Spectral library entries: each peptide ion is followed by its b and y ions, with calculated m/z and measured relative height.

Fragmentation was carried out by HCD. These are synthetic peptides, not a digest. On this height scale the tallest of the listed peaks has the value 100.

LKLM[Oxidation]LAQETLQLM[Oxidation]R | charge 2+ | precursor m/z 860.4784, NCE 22
```
* '175.119' '35' "y1+"
* '242.186' '78' "b2+"
* '322.154' '62' "y2+"
* '355.270' '32' "b3+"
* '435.238' '78' "y3+"
* '502.306' '45' "b4+"
* '563.297' '66' "y4+"
* '615.390' '70' "b5+"
* '676.381' '28' "y5+"
* '686.427' '56' "b6+"
* '739.889' '86' "y12++"
* '777.429' '36' "y6+"
* '803.936' '33' "y13++"
* '814.486' '48' "b7+"
* '906.471' '61' "y7+"
* '943.528' '50' "b8+"
* '1034.530' '100' "y8+"
* '1105.567' '100' "y9+"
* '1157.660' '36' "b10+"
* '1218.651' '39' "y10+"
* '1285.718' '52' "b11+"
* '1365.687' '40' "y11+"
* '1398.802' '23' "b12+"
* '1478.771' '67' "y12+"
```

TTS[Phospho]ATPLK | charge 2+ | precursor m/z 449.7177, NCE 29
```
* '147.113' '68' "y1+"
* '203.103' '47' "b2+"
* '260.197' '13' "y2+"
* '357.250' '100' "y3+"
* '399.194' '16' "y7++"
* '458.297' '23' "y4+"
* '529.334' '23' "y5+"
* '696.333' '71' "y6+"
* '797.380' '6' "y7+"
```

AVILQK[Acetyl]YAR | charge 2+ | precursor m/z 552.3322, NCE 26
```
* '171.113' '40' "b2+"
* '175.119' '8' "y1+"
* '246.156' '9' "y2+"
* '284.197' '42' "b3+"
* '354.195' '13' "y5++"
* '397.281' '7' "b4+"
* '409.219' '15' "y3+"
* '410.737' '22' "y6++"
* '467.279' '42' "y7++"
* '516.814' '3' "y8++"
* '525.340' '3' "b5+"
* '579.325' '31' "y4+"
* '695.445' '3' "b6+"
* '707.383' '82' "y5+"
* '820.468' '100' "y6+"
* '933.552' '68' "y7+"
```

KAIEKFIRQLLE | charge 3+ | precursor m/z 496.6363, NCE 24
```
* '148.060' '64' "y1+"
* '261.145' '15' "y2+"
* '313.223' '1' "b3+"
* '359.218' '2' "b6++"
* '415.760' '2' "b7++"
* '459.774' '4' "y7++"
* '493.811' '3' "b8++"
* '523.821' '3' "y8++"
* '557.840' '6' "b9++"
* '570.361' '4' "b5+"
* '588.343' '2' "y9++"
* '614.382' '51' "b10++"
* '644.885' '14' "y10++"
* '658.388' '6' "y5+"
* '670.924' '100' "b11++"
* '680.403' '41' "y11++"
* '771.472' '5' "y6+"
* '918.541' '2' "y7+"
```

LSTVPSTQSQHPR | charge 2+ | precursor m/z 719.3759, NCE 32
```
* '175.119' '1' "y1+"
* '201.123' '4' "b2+"
* '272.172' '8' "y2+"
* '302.171' '8' "b3+"
* '401.239' '2' "b4+"
* '409.231' '3' "y3+"
* '427.217' '2' "y7++"
* '470.733' '1' "y8++"
* '519.260' '39' "y9++"
* '537.289' '1' "y4+"
* '568.794' '4' "y10++"
* '624.321' '4' "y5+"
* '662.834' '1' "y12++"
* '752.380' '3' "y6+"
* '853.427' '4' "y7+"
* '940.460' '6' "y8+"
* '1037.512' '100' "y9+"
* '1136.581' '2' "y10+"
* '1237.628' '1' "y11+"
```

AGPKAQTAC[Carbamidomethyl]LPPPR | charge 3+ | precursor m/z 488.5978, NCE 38
```
* '129.066' '3' "b2+"
* '175.119' '12' "y1+"
* '185.116' '2' "y3++"
* '226.119' '2' "b3+"
* '233.642' '15' "y4++"
* '272.172' '11' "y2+"
* '327.682' '2' "b7++"
* '354.214' '3' "b4+"
* '369.224' '27' "y3+"
* '425.251' '6' "b5+"
* '466.277' '100' "y4+"
* '548.284' '2' "b11++"
* '553.309' '10' "b6+"
* '579.361' '11' "y5+"
* '654.357' '11' "b7+"
* '725.394' '12' "b8+"
* '739.392' '15' "y6+"
* '885.425' '5' "b9+"
```

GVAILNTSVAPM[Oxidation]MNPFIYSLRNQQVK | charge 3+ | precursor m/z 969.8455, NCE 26
```
* '157.097' '6' "b2+"
* '228.134' '40' "b3+"
* '246.181' '2' "y2+"
* '341.218' '33' "b4+"
* '454.302' '12' "b5+"
* '568.315' '4' "y9++"
* '669.393' '4' "b7+"
* '746.917' '3' "y12++"
* '756.425' '3' "b8+"
* '772.442' '3' "y6+"
* '803.939' '4' "y13++"
* '926.531' '5' "b10+"
* '972.559' '5' "y8+"
* '991.503' '100' "y16++"
* '1027.021' '81' "y17++"
* '1076.556' '24' "y18++"
* '1120.072' '37' "y19++"
* '1135.622' '9' "y9+"
* '1170.619' '25' "b12+"
* '1227.617' '54' "y21++"
* '1284.159' '30' "y22++"
* '1340.701' '4' "y23++"
* '1376.220' '2' "y24++"
* '1492.827' '9' "y12+"
```

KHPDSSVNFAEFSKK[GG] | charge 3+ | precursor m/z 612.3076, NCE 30
```
* '261.156' '34' "y1+"
* '266.161' '28' "b2+"
* '312.179' '5' "y4++"
* '326.656' '3' "b6++"
* '376.190' '5' "b7++"
* '376.701' '2' "y5++"
* '389.251' '25' "y2+"
* '412.219' '4' "y6++"
* '433.212' '37' "b8++"
* '476.283' '43' "y3+"
* '478.241' '4' "b4+"
* '485.753' '4' "y7++"
* '506.746' '35' "b9++"
* '542.265' '20' "b10++"
* '542.775' '13' "y8++"
* '565.273' '3' "b5+"
* '606.786' '10' "b11++"
* '623.351' '73' "y4+"
* '652.305' '14' "b6+"
* '680.320' '3' "b12++"
* '751.373' '27' "b7+"
* '752.394' '100' "y5+"
* '785.381' '17' "y13++"
* '823.431' '75' "y6+"
* '865.416' '70' "b8+"
* '970.499' '22' "y7+"
* '1012.485' '15' "b9+"
* '1083.522' '6' "b10+"
* '1084.542' '15' "y8+"
* '1212.564' '4' "b11+"
```

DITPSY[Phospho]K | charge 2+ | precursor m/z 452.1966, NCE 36
```
* '147.113' '61' "y1+"
* '229.118' '45' "b2+"
* '287.617' '47' "y4++"
* '390.142' '72' "y2+"
* '477.174' '79' "y3+"
* '574.227' '100' "y4+"
* '675.275' '24' "y5+"
```

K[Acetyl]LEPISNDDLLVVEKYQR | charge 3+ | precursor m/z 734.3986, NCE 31
```
* '175.119' '10' "y1+"
* '284.197' '58' "b2+"
* '303.178' '6' "y2+"
* '411.727' '2' "y6++"
* '413.239' '51' "b3+"
* '461.261' '2' "y7++"
* '466.241' '14' "y3+"
* '517.803' '2' "y8++"
* '574.345' '2' "y9++"
* '594.336' '18' "y4+"
* '623.376' '5' "b5+"
* '689.372' '1' "y11++"
* '723.378' '29' "y5+"
* '746.394' '6' "y12++"
* '789.910' '36' "y13++"
* '822.447' '48' "y6+"
* '824.451' '1' "b7+"
* '846.452' '9' "y14++"
* '894.978' '100' "y15++"
* '921.515' '44' "y7+"
* '959.499' '17' "y16++"
* '1016.042' '4' "y17++"
* '1034.599' '27' "y8+"
* '1054.505' '8' "b9+"
* '1147.683' '14' "y9+"
* '1167.589' '2' "b10+"
* '1262.710' '9' "y10+"
* '1377.737' '7' "y11+"
* '1491.780' '7' "y12+"
* '1578.812' '14' "y13+"
```

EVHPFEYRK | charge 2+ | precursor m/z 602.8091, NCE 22
```
* '147.113' '4' "y1+"
* '229.118' '2' "b2+"
* '366.177' '74' "b3+"
* '420.224' '3' "y6++"
* '466.277' '12' "y3+"
* '488.754' '81' "y7++"
* '529.756' '15' "b8++"
* '538.288' '22' "y8++"
* '595.320' '2' "y4+"
* '739.341' '10' "b6+"
* '742.388' '6' "y5+"
* '839.441' '100' "y6+"
* '976.500' '6' "y7+"
* '1058.505' '2' "b8+"
```